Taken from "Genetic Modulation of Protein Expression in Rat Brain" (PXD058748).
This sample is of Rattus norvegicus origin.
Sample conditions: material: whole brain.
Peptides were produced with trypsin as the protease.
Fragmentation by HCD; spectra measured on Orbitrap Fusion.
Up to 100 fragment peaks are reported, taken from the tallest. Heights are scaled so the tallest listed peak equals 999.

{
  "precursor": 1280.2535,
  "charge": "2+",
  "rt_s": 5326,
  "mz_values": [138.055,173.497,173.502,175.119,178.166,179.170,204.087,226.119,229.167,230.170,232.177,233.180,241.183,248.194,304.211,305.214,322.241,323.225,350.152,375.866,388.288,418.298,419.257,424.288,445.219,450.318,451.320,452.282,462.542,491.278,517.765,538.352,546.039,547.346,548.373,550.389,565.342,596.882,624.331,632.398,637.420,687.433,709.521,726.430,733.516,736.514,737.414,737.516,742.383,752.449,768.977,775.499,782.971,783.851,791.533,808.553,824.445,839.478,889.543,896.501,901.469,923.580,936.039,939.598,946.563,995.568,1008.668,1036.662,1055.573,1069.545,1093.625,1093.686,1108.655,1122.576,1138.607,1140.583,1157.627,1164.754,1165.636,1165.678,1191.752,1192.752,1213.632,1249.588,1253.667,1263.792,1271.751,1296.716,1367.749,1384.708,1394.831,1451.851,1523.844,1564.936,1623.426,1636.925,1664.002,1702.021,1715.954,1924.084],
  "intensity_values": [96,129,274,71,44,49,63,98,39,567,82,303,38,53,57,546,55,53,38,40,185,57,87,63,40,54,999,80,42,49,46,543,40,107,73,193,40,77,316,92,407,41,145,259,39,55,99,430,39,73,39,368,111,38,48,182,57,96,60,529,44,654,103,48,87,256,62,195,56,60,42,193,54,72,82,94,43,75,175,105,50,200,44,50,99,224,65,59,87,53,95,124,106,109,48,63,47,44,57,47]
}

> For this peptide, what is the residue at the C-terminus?
K (lysine).

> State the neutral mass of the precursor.
2558.492 Da, the result of (m/z minus 1.00728) times 2.

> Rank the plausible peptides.
[+304.2071]-K[+304.2071]ADIGVAMGIVGSDVSK[+304.2071] (confidence 99%)

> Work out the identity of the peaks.
whole tag (305.214), y1 (451.320), y2 (538.352), y3 (637.420), a1 (709.521), b9 2+ (726.430), b1 (737.516), y4 (752.449), b10 2+ (782.971), b2-NH3 (791.533), b2 (808.553), y5 (839.478), y6 (896.501), b3 (923.580), y7 (995.568), a4 (1008.668), b4 (1036.662), b5 (1093.686), y8 (1108.655), a6 (1164.754), y9 (1165.678), b6 (1192.752), b7 (1263.792), y10 (1296.716), y11 (1367.749), b8 (1394.831), b9 (1451.851), y13 (1523.844), b10 (1564.936), y14 (1636.925), b11 (1664.002)

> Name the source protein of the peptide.
Sodium/potassium-transporting ATPase subunit alpha-1 (Atp1a1, P06685), residues 727 to 743.

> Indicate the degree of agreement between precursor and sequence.
Theoretical m/z 1280.2534; mass error 0.0 ppm.

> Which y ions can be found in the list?
y1, y2, y3, y4, y5, y6, y7, y8, y9, y10, y11, y13 and y14.